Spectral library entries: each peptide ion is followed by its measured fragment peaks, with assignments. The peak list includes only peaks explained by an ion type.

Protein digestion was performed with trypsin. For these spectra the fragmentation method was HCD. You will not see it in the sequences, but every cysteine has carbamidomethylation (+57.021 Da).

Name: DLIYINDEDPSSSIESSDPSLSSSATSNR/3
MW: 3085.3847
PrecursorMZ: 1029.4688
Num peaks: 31
136.076 9 imm. Y
167.082 11 int(PS-H2O)
175.119 17 y(1)+
185.092 13 int(PS)
201.123 28 a(2)+
229.118 47 b(2)+
243.133 6 int(IE)
249.160 10 int(IY-CO)
277.154 7 int(IY)
342.202 59 b(3)+
376.194 10 y(3)+
477.240 11 y(4)+
505.265 33 b(4)+
548.278 12 y(5)+
553.776 9 y(11)++
554.276 12 y(11)++ M+1
601.286 8 int(PSSSIE)
618.348 10 b(5)+
635.314 13 y(6)+
722.342 25 y(7)+
809.376 48 y(8)+
922.458 13 y(9)+
1009.487 13 y(10)+
1091.479 8 b(9)+
1106.543 100 y(11)+
1203.549 15 y(12)-H2O+
1204.538 6 y(12)-NH3+
1221.570 14 y(12)+
1308.600 9 y(13)+
1395.635 11 y(14)+
1524.682 9 y(15)+
Posterior probability: 99%

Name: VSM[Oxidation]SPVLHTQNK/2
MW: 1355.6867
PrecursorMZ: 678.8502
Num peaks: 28
110.072 7 imm. H
129.103 21 y(1)-H2O+
130.087 5 y(1)-NH3+
147.113 19 y(1)+
159.113 15 a(2)+
187.108 15 b(2)+
207.080 6 int(SM[Oxidation]-CO)
235.075 41 int(SM[Oxidation])
261.156 29 y(2)+
316.133 13 b(3)-H2O+
322.107 19 int(SM[Oxidation]S)
334.143 7 b(3)+
403.165 7 b(4)-H2O+
421.174 8 b(4)+
447.272 6 int(PVLH)
468.767 19 y(8)++
490.263 35 y(4)+
597.319 6 y(11)-CH4SO++
609.311 16 y(5)-H2O+
627.322 53 y(5)+
629.317 6 y(11)++
740.407 36 y(6)+
839.470 14 y(7)+
918.516 21 y(8)-H2O+
919.503 15 y(8)-NH3+
936.528 100 y(8)+
1005.548 7 y(9)-H2O+
1023.562 47 y(9)+
Posterior probability: 99%